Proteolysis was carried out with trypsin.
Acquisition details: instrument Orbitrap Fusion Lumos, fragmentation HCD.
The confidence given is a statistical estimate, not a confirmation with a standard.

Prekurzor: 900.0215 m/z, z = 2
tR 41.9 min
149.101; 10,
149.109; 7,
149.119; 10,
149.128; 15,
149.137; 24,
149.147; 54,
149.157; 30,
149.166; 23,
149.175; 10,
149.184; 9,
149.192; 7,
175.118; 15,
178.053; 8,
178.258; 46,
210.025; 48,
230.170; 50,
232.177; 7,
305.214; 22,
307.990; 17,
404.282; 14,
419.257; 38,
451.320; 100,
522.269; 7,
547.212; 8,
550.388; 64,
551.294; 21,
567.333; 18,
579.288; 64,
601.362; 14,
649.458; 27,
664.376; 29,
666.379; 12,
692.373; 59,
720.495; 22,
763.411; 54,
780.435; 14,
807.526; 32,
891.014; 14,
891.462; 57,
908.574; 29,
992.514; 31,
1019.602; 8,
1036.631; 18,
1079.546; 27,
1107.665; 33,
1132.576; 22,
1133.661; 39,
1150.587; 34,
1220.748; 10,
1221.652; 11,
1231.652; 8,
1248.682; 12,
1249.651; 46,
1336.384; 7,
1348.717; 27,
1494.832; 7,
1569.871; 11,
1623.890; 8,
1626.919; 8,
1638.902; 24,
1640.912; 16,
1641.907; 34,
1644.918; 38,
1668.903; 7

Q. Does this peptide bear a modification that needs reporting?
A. Yes, this peptide has a TMTpro tag on the N-terminus, carbamidomethylation on C2 and a TMTpro tag on K11.

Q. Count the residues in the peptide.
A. Length: 11 residues.

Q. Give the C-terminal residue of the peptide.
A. Residue: lysine (K).

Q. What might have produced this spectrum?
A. [+304.2071]-NC[+57.0215]IAQTSAVVK[+304.2071] (99%)

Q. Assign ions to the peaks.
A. 451.320 -> y1 | 579.288 -> b2 | 550.388 -> y2 | 692.373 -> b3 | 891.462 -> b5 | 763.411 -> b4 | 1249.651 -> b9 | 419.257 -> b1 | 1150.587 -> b8 | 1107.665 -> y8 | 807.526 -> y5 | 992.514 -> b6 | 664.376 -> a3 | 908.574 -> y6 | 1079.546 -> b7 | 649.458 -> y3 | 1348.717 -> b10 | 1132.576 -> b8-H2O | 720.495 -> y4 | 305.214 -> cleaved tag | 551.294 -> a2 | 1036.631 -> y7 | 891.014 -> p-H2O(2+) | 1221.652 -> a9 | 1220.748 -> y9 | 1019.602 -> y7-NH3 | 1231.652 -> b9-H2O

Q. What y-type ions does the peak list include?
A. y1, y2, y3, y4, y5, y6, y7, y8 and y9.

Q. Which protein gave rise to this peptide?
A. Protein MIX23 (Mix23, Q8R3Q6), residues 73 to 83.

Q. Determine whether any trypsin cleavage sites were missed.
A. No missed sites.